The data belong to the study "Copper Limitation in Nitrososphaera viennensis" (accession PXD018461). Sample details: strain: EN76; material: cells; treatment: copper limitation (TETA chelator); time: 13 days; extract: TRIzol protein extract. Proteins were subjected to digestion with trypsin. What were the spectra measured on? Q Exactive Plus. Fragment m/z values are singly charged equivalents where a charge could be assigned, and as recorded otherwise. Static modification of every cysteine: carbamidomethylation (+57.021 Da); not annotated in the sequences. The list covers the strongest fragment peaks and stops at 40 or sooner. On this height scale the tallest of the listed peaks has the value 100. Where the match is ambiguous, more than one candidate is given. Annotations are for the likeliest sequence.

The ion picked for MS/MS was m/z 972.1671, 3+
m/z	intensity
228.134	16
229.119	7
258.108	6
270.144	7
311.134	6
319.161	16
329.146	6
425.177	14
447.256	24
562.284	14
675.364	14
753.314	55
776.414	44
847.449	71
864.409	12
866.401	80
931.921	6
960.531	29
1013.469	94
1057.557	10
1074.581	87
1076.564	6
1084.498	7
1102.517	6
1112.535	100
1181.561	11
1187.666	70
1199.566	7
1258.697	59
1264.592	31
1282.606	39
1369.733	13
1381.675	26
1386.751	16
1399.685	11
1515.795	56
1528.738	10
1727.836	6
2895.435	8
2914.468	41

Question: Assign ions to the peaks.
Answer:
mz,ion
319.161,y3
447.256,y4
562.284,y5
675.364,y6
776.414,y7
847.449,y8
960.531,y9
1074.581,y10
1187.666,y11
1258.697,y12
1386.751,y13
1515.795,y14
425.177,b4
753.314,b8
866.401,b9
1013.469,b10
1112.535,b11
1199.566,b12
1399.685,b14
1528.738,b15
1727.836,b17
864.409,b17 2+
1057.557,y10-NH3
1369.733,y13-NH3
1181.561,b12-H2O
1282.606,b13-H2O
1381.675,b14-H2O
2914.468,p
228.134,internal IN
229.119,internal VE
258.108,internal EQ
311.134,internal EQA-H2O
329.146,internal EQA

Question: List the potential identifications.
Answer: TGEHGDGVIFVSTVEQAINIATLDKGDK [0.99]